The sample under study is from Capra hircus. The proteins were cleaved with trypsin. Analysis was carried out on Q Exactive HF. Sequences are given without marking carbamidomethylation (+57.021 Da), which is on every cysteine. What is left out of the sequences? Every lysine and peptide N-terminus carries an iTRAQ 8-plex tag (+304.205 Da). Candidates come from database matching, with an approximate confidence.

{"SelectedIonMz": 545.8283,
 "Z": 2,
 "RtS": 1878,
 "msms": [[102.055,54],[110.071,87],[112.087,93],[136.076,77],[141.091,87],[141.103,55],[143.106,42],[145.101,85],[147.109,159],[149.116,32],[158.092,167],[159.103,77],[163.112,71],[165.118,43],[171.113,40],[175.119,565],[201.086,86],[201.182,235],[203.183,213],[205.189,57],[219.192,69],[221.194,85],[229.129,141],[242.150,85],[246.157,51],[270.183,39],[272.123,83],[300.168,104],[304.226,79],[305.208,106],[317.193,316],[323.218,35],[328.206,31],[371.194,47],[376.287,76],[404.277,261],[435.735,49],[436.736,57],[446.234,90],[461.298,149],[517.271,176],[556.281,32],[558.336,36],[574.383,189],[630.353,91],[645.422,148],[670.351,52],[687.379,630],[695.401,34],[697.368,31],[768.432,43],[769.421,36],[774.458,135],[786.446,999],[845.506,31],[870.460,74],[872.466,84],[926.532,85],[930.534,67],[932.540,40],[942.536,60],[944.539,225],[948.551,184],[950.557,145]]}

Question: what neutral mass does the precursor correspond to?
1089.642 Da, from (m/z − 1.00728) × 2.

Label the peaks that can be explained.
y1: 175.119
y2: 246.157
y3: 317.193
y4: 446.234
y5: 517.271
y6: 630.353
y7: 687.379
b1: 404.277
b2: 461.298
b3: 574.383
b4: 645.422
b5: 774.458
b6: 845.506
y1-NH3: 158.092
y2-NH3: 229.129
y3-NH3: 300.168
y7-NH3: 670.351
a1: 376.287
int GL: 171.113
int AE: 201.086
int GLA: 242.150
int AEA: 272.123
int GLAE: 371.194
E immonium: 102.055
R-NH3 immonium: 112.087

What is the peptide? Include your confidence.
* VGLAEAAR (confidence 0.99)